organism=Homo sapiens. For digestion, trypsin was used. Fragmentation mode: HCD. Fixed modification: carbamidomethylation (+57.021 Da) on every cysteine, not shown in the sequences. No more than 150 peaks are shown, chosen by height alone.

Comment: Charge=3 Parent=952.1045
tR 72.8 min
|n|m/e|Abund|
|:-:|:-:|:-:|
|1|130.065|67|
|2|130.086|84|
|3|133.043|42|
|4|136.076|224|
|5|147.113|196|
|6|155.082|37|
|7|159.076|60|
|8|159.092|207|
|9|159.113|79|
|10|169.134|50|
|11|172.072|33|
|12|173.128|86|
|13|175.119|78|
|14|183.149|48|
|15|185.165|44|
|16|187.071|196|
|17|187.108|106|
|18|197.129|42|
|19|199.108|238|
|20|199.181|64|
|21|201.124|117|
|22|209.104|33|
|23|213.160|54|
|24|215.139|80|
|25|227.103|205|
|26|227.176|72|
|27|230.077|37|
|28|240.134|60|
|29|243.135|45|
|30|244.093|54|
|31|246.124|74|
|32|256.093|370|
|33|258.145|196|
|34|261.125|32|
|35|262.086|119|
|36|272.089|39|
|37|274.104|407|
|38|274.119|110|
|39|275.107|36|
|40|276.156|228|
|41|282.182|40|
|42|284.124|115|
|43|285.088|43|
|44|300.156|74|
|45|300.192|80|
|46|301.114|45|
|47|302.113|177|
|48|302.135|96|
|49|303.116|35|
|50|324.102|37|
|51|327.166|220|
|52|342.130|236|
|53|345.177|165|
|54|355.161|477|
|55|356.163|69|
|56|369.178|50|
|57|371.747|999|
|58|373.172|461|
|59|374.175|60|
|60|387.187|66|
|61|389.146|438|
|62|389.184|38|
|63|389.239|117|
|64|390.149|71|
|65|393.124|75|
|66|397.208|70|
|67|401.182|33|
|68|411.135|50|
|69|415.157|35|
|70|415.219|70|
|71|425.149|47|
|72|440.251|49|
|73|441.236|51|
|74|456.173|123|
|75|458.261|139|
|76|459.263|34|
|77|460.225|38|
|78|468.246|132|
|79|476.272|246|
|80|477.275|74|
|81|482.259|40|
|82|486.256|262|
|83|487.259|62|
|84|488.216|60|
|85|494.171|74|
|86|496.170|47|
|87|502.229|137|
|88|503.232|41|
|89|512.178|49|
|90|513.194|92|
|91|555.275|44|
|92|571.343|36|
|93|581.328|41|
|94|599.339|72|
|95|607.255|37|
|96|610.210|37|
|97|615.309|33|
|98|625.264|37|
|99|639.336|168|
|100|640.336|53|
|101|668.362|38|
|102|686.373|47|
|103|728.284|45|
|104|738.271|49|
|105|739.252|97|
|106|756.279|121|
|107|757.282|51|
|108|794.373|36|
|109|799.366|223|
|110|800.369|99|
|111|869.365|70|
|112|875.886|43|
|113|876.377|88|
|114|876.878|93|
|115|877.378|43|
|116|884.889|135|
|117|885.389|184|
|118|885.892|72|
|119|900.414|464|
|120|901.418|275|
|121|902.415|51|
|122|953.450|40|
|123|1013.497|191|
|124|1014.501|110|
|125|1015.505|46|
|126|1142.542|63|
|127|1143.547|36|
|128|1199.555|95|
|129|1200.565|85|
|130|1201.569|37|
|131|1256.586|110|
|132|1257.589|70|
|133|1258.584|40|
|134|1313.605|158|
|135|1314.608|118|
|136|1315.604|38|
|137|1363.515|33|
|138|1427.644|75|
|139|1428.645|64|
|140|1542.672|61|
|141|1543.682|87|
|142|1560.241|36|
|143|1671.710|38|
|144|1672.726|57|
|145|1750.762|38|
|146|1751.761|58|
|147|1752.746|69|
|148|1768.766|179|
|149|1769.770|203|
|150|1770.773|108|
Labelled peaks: 130.086 -> y1-17 | 133.043 -> immonium C(cam) | 136.076 -> immonium Y | 147.113 -> y1 | 159.076 -> a2 | 159.092 -> immonium W | 159.113 -> int(SV-28) | 169.134 -> int(VP-28) | 172.072 -> int(NG) | 173.128 -> int(LS-28) | 185.165 -> int(VI-28) | 187.071 -> b2 | 187.108 -> int(SV) | 197.129 -> int(VP) | 199.108 -> int(PE-28) | 199.181 -> int(IL-28) | 201.124 -> int(LS) | 213.160 -> int(VI) | 215.139 -> int(IT) | 227.103 -> int(PE) | 227.176 -> int(IL) | 230.077 -> int(DN) | 243.135 -> int(EI) | 244.093 -> int(GGE) | 246.124 -> int(SW-28) | 256.093 -> b3-18 | 258.145 -> y2-18 | 262.086 -> int(TC) | 274.104 -> b3 | 274.119 -> int(SW) | 275.107 -> b3 iso1 | 276.156 -> y2 | 282.182 -> int(SVI-18) | 284.124 -> int(DSV-18) | 300.156 -> int(GEI) | 300.192 -> int(SVI) | 301.114 -> int(GGGE) | 302.113 -> int(WD) | 302.135 -> int(DSV) | 303.116 -> int(WD) iso1 | 324.102 -> int(CY) | 342.130 -> int(PED) | 345.177 -> a4 | 355.161 -> b4-18 | 356.163 -> b4-18 iso1 | 373.172 -> b4 | 374.175 -> b4 iso1 | 389.146 -> int(SWD) | 389.239 -> y3 | 390.149 -> int(SWD) iso1 | 393.124 -> int(CYS-18) | 401.182 -> int(WDV) | 411.135 -> int(CYS) | 415.219 -> int(DSVI) | 425.149 -> int(TCY) | 456.173 -> int(PEDN) | 458.261 -> y4-18 | 459.263 -> y4-18 iso1 | 468.246 -> b5-18 | 476.272 -> y4 | 477.275 -> y4 iso1 | 486.256 -> b5 | 487.259 -> b5 iso1 | 488.216 -> int(SWDV) | 502.229 -> int(LSWD) | 503.232 -> int(LSWD) iso1 | 512.178 -> int(TCYS) | 513.194 -> int(PEDNG) | 571.343 -> a6 | 581.328 -> b6-18 | 599.339 -> b6 | 639.336 -> y5 | 640.336 -> y5 iso1 | 668.362 -> b7-18 | 686.373 -> b7 | 799.366 -> y6 | 800.369 -> y6 iso1 | 875.886 -> y16-18^2 | 876.377 -> y16-17^2 | 876.878 -> y16-17^2 iso1 | 877.378 -> y16-17^2 iso2 | 884.889 -> y16^2 | 885.389 -> y16^2 iso1 | 885.892 -> y16^2 iso2 | 900.414 -> y7 | 901.418 -> y7 iso1 | 902.415 -> y7 iso2 | 1013.497 -> y8 | 1014.501 -> y8 iso1 | 1015.505 -> y8 iso2 | 1142.542 -> y9 | 1143.547 -> y9 iso1 | 1199.555 -> y10 | 1200.565 -> y10 iso1 | 1201.569 -> y10 iso2 | 1256.586 -> y11 | 1257.589 -> y11 iso1 | 1258.584 -> y11 iso2 | 1313.605 -> y12 | 1314.608 -> y12 iso1 | 1315.604 -> y12 iso2 | 1542.672 -> y14 | 1543.682 -> y14 iso1 | 1671.710 -> y15 | 1672.726 -> y15 iso1 | 1750.762 -> y16-18 | 1751.761 -> y16-18 iso1 | 1768.766 -> y16 | 1769.770 -> y16 iso1 | 1770.773 -> y16 iso2
Hits:
* ADSVILSWDVPEDNGGGEITCYSIEK (near certain, 99%)
Modified residues: only the fixed ones
Calculated mass: 2853.3015 Da
Error: -3.4 ppm
Share of listed intensity explained: 80%
Organism: Homo sapiens
Order taken from the database: A1-D2, W8-V10, D13-N14